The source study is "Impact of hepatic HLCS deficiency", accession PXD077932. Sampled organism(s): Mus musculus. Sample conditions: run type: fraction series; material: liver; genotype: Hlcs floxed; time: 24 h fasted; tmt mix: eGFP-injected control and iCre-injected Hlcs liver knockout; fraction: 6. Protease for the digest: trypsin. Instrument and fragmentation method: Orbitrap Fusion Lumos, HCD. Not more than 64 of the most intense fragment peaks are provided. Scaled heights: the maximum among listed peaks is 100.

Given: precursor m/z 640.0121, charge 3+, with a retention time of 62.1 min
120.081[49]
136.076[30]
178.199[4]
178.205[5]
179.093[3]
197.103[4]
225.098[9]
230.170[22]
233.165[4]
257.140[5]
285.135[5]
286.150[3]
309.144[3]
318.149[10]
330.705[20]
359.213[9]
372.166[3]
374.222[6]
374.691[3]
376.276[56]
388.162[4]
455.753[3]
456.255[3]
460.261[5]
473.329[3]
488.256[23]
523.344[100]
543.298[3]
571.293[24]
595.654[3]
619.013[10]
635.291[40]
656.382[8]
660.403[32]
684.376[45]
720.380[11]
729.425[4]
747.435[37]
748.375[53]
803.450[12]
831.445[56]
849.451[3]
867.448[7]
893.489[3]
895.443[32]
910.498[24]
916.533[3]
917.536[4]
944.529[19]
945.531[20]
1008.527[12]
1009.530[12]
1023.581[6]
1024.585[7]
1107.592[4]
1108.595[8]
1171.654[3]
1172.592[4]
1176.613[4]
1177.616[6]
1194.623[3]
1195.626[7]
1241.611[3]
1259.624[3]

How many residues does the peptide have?
11 amino acid residues.

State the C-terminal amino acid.
Residue: lysine (K).

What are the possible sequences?
(tmt)-EEM(ox)LFIYSHFK(tmt)
Assignment confidence: 99%
Next best: nothing close

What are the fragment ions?
m/z 120.081: imm F
m/z 136.076: imm Y
m/z 197.103: internal SH-28
m/z 225.098: internal SH
m/z 230.170: tag ion
m/z 257.140: internal HF-28
m/z 285.135: internal HF
m/z 330.705: y3^2
m/z 359.213: b1
m/z 372.166: internal SHF
m/z 374.222: y4^2
m/z 376.276: y1
m/z 388.162: internal YSH
m/z 455.753: y5^2
m/z 460.261: a2
m/z 488.256: b2
m/z 523.344: y2
m/z 571.293: b3-64
m/z 635.291: b3
m/z 660.403: y3
m/z 684.376: b4-64
m/z 720.380: a4
m/z 729.425: y4-18
m/z 747.435: y4
m/z 748.375: b4
m/z 831.445: b5-64
m/z 867.448: a5
m/z 895.443: b5
m/z 910.498: y5
m/z 944.529: b6-64
m/z 945.531: b6-64 13C
m/z 1008.527: b6
m/z 1009.530: b6 13C
m/z 1023.581: y6
m/z 1024.585: y6 13C
m/z 1107.592: b7-64
m/z 1194.623: b8-64

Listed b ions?
b1, b2, b3, b4, b5 and b6.

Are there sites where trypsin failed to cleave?
Missed cleavages: none.